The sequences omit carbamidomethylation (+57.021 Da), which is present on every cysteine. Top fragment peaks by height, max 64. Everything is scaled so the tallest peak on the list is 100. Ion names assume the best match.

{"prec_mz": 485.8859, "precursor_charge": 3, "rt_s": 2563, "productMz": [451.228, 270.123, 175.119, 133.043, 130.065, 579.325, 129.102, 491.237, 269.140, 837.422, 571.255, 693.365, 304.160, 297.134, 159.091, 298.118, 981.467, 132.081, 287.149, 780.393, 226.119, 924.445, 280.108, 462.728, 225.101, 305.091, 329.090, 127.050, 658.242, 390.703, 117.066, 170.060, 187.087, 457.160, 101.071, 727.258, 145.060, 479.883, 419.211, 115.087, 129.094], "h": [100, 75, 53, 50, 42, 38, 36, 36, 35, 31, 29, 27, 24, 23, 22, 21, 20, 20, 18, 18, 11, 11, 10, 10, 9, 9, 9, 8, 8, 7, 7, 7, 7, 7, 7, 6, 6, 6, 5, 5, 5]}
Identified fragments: 175.119 is y1 +R; 304.160 is y2 +E; 451.228 is y3 +F; 226.119 is y3++; 579.325 is y4 +K; 693.365 is y5 +N; 780.393 is y6 +S; 390.703 is y6++; 837.422 is y7 +G; 419.211 is y7++; 924.445 is y8 +S; 462.728 is y8++; 981.467 is y9 +G; 491.237 is y9++; 571.255 is y10++ +C; 297.134 is b2-H2O; 298.118 is b2-NH3; 457.160 is b3-H2O; 658.242 is b6-H2O; 101.071 is a1; 287.149 is a2; 479.883 is prec-H2O+++; 117.066 is internal GS-CO; 127.050 is internal GS-H2O; 145.060 is internal GS; 305.091 is internal CGS; 133.043 is immonium C(cam); 159.091 is immonium W
Putative peptide: QWCGSGSNKFER (confidence 0.99)
PTMs: only the fixed ones; Monoisotopic mass: 1454.6361 Da; Mass error: -0.2 ppm; Cleavages seen: 10 of 11; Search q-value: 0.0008

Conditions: Digest: trypsin. Spectrometer: Q Exactive Plus.